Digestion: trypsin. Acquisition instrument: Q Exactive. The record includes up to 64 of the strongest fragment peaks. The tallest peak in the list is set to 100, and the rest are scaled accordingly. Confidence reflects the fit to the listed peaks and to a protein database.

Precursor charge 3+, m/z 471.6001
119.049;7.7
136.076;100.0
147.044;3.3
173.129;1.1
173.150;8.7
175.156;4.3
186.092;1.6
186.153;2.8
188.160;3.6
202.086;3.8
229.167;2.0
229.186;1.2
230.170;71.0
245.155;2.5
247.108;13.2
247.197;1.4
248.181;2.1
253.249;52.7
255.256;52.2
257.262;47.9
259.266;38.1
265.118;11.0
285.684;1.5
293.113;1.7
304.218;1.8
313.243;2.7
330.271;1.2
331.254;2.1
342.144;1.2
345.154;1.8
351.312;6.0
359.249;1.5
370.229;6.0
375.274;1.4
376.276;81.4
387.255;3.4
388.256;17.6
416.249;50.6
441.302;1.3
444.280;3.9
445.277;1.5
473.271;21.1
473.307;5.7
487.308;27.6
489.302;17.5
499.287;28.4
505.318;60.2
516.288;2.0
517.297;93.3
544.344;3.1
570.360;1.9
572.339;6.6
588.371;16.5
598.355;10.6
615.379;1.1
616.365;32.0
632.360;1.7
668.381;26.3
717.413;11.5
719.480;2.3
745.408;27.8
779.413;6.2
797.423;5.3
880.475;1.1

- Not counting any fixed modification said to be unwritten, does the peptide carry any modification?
  The answer is yes: a TMT 6/10/11-plex tag on the N-terminus and a TMT 6/10/11-plex tag on K7.

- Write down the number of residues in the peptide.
  Residues: 7.

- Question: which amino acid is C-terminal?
  K, that is, lysine.

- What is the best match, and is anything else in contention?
  (+229.16)-WTVEYEK(+229.16) [0.99]

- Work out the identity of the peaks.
  136.076 Imm-Y, 230.170 whole tag, 265.118 internal-EY-CO, 293.113 internal-EY, 359.249 y1-NH3, 376.276 y1, 388.256 a1, 416.249 b1, 487.308 y2-H2O, 489.302 a2, 499.287 b2-H2O, 505.318 y2, 517.297 b2, 588.371 a3, 598.355 b3-H2O, 616.365 b3, 668.381 y3, 717.413 a4, 745.408 b4, 779.413 y4-H2O, 797.423 y4

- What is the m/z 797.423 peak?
  m/z 797.423 = y4; the last 4 residues (EYEK), charge 1+.

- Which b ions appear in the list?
  b1, b2, b3 and b4.